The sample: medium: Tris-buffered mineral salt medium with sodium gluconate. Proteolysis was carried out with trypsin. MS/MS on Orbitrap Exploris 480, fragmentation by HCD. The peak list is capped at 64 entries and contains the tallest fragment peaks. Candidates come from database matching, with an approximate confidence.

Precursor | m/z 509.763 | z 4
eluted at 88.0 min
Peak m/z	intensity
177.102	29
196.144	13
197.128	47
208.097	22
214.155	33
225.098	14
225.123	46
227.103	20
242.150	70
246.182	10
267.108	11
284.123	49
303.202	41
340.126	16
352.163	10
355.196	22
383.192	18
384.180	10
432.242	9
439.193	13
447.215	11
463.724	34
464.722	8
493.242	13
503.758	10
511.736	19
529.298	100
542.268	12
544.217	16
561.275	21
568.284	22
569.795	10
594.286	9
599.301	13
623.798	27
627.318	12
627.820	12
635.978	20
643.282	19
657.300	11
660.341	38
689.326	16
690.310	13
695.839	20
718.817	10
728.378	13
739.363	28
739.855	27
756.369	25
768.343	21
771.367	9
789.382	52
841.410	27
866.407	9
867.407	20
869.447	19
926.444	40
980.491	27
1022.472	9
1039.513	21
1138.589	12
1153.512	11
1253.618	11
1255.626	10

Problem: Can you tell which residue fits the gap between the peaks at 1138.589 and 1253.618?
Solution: The gap equals 115.029 and corresponds to aspartate (D), which has a residue mass of 115.027.

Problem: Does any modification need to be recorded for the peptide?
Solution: None to report.

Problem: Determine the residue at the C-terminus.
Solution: Lysine, symbol K.

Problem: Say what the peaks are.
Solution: 246.182 = y2 +VK | 303.202 = y3 +G | 432.242 = y4 +E | 529.298 = y5 +P | 660.341 = y6 +M | 789.382 = y7 +E | 926.444 = y8 +H | 463.724 = y8++ | 1039.513 = y9 +I | 1138.589 = y10 +V | 569.795 = y10++ | 1253.618 = y11 +D | 627.318 = y11++ | 695.839 = y12++ +H | 739.363 = y13++ +S | 493.242 = y13+++ | 542.268 = y14+++ +F | 841.410 = y15++ +G | 561.275 = y15+++ | 242.150 = b2 +LQ | 867.407 = b15++ | 771.367 = y7-H2O | 225.123 = b2-NH3 | 980.491 = b9-NH3 | 214.155 = a2 | 225.098 = int. SH | 227.103 = int. PE | 267.108 = int. HE | 284.123 = int. PEG | 340.126 = int. SHD | 352.163 = int. HDV | 383.192 = int. PEGV | 439.193 = int. SHDV | 627.820 = y11++ isotope

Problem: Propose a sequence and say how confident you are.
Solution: LQLGFSHDVIHEMPEGVK
Confidence: confident, 99%
Other possibilities: none close

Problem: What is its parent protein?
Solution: Large ribosomal subunit protein uL6 (rplF, Q1LI52), residues 105 to 122.

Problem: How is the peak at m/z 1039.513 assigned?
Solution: m/z 1039.513 corresponds to y9, i.e. the last 9 residues (IHEMPEGVK), charge 1+.

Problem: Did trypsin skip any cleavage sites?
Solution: None present.